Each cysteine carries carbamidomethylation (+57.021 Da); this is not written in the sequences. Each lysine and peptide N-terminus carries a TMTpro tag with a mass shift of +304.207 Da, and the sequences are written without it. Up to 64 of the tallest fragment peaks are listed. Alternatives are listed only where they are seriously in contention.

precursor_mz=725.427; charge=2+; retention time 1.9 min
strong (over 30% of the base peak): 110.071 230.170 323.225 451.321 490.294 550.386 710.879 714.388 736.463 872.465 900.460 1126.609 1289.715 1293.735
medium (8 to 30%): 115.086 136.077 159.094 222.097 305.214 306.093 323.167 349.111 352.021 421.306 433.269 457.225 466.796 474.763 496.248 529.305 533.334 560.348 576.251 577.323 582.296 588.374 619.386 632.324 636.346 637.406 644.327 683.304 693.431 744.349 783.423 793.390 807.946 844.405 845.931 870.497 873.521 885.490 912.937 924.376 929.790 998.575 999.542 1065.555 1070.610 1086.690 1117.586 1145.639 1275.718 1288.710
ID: GQSHWVK
Conf.: good
Other candidates: n/a
Molecular formula: C54[13C]14H106N14[15N]4O16
Theoretical neutral mass: 1448.8385 Da
Matched intensity: 35%
Cleavages seen: 5 of 6
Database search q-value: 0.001
Source protein: Nucleoporin SEH1 (SEH1L, Q96EE3)
Taxon: Homo sapiens
Observed mass: 1448.839 Da
Fragment ions: 110.071 [immonium H], 159.094 [immonium W], 305.214 [intact tag], 451.321 [y1], 490.294 [b2], 550.386 [y2], 577.323 [b3], 714.388 [b4], 736.463 [y3], 872.465 [a5], 873.521 [y4], 900.460 [b5], 999.542 [b6], 1070.610 [y6-H2O]

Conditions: The material is from Homo sapiens. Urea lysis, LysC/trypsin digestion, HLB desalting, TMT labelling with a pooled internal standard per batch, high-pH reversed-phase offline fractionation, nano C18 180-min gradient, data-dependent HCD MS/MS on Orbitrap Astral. Recorded for this sample: run type: fraction series; material: spinal cord tissue; extract: high-pH reversed-phase peptide fraction; fraction: 06. The peptides come from proteins digested with trypsin. The peptide ions were fragmented by HCD; the mass spectrometer was Orbitrap Astral.